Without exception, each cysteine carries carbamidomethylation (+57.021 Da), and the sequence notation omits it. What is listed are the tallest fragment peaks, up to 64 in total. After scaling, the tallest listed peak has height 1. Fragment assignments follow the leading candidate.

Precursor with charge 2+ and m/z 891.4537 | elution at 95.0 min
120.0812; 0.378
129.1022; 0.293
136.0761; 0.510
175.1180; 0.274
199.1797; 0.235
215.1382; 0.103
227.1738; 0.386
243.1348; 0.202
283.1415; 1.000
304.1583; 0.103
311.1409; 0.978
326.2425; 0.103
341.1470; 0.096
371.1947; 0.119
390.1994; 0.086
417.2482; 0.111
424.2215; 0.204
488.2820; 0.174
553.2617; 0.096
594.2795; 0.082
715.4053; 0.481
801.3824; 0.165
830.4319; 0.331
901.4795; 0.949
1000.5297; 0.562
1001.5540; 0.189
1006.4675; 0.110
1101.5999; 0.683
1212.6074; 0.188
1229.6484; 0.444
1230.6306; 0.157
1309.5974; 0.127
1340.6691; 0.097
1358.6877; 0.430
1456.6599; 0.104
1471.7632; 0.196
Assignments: 120.0812 = Imm-F, 136.0761 = Imm-Y, 175.1180 = y1, 215.1382 = LE-CO internal, 243.1348 = LE internal, 283.1415 = a2, 304.1583 = y2, 311.1409 = b2, 390.1994 = FLE internal, 417.2482 = y3, 424.2215 = b3, 488.2820 = y4, 553.2617 = b4, 715.4053 = y6, 830.4319 = y7, 901.4795 = y8, 1000.5297 = y9, 1101.5999 = y10, 1212.6074 = y11-NH3, 1229.6484 = y11, 1340.6691 = y12-H2O, 1358.6877 = y12, 1471.7632 = y13
What it could be:
1. YFLEQTVADNLALER [confident, 99%]
Precursor mass error: -3.8 ppm; Bond coverage: 12 of 14; Protein match: Myomesin 2 (Myom2, A0A8I6AC90); Residues the ladder does not order: Y1-F2, N10-L11

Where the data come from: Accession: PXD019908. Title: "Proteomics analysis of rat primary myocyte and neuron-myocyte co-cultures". The sample originates from Rattus norvegicus. Enzyme used for proteolysis: trypsin. The instrument was Q Exactive.